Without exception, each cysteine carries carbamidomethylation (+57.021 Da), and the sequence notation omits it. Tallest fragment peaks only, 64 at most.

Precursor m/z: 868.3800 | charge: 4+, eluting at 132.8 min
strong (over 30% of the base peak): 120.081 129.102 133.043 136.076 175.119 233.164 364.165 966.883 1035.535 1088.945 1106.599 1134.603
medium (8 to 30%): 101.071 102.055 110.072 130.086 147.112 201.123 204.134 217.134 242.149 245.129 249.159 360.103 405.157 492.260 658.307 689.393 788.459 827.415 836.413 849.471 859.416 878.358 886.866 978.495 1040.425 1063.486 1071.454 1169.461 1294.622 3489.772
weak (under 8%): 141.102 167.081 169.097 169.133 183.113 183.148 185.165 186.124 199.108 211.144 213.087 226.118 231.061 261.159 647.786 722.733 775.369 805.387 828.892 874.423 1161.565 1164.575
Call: FLADRFVEGVCPFCGYEEARGDQCDKCGK (confidence 0.99)
Mods: only the fixed ones
Elemental formula: C147H220N42O48S4
Backbone bonds with an ion: 14 of 28
Annotated peaks: 120.081 F immonium, 129.102 y1-H2O, 136.076 Y immonium, 1035.535 b9, 133.043 C(cam) immonium, 1134.603 b10, 1088.945 y18²⁺, 1106.599 a10, 233.164 a2, 364.165 y3, 966.883 y16²⁺, 886.866 y15²⁺, 217.134 int PF-CO, 1294.622 b11, 147.112 y1, 978.495 b8, 405.157 int CPF, 245.129 int PF, 492.260 y4, 101.071 Q immonium, 1040.425 y17²⁺, 204.134 y2, 130.086 y1-NH3, 878.358 y7-NH3, 102.055 E immonium, 849.471 b7, 261.159 b2, 647.786 y11²⁺, 186.124 y2-H2O

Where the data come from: Origin (species): Homo sapiens. Sample conditions: strain: HUVEC (primary human umbilical vein endothelial cells); material: endothelial cells; treatment: interleukin 1-beta; extract: nuclear protein fraction; method: label-free DDA, Q Exactive. The digesting enzyme was trypsin. The peptide ions were fragmented by HCD.